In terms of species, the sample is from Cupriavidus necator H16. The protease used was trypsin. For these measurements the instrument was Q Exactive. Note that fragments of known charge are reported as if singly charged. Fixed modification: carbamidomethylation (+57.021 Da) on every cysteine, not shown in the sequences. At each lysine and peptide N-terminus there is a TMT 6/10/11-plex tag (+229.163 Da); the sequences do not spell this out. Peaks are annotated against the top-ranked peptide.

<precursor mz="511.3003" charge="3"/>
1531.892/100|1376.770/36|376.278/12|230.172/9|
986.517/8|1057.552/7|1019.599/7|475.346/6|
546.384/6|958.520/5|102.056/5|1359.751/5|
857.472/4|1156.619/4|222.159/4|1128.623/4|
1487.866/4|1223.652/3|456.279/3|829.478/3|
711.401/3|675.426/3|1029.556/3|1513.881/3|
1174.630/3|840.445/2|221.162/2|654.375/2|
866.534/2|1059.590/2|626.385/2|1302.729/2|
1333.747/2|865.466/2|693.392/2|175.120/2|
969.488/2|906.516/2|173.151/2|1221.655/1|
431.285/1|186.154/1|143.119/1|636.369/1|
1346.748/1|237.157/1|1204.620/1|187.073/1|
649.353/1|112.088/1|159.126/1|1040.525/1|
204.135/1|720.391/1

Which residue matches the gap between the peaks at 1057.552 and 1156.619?
Between the peaks lies a gap of 99.067, matching valine (V), for which the residue mass is 99.068.

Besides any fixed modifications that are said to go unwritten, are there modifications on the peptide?
No, none.

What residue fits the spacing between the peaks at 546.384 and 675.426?
The residue matching the gap of 129.042 is glutamate (E), residue mass 129.043.

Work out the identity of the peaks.
102.056,immonium E
112.088,immonium R-NH3
230.172,whole tag
237.157,b2^2+
376.278,y1
456.279,b2-NH3
475.346,y2
546.384,y3
654.375,b4-NH3
675.426,y4
711.401,b5-NH3
829.478,a6
840.445,b6-NH3
857.472,b6
958.520,a7
969.488,b7-NH3
986.517,b7
1029.556,a8
1040.525,b8-NH3
1057.552,b8
1059.590,y8
1128.623,a9
1156.619,b9
1531.892,precursor

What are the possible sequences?
SRPTGEEAVK
How sure: high, 99%

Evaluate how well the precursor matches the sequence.
Referenced to the computed m/z of 511.2997, the error is +1.3 ppm.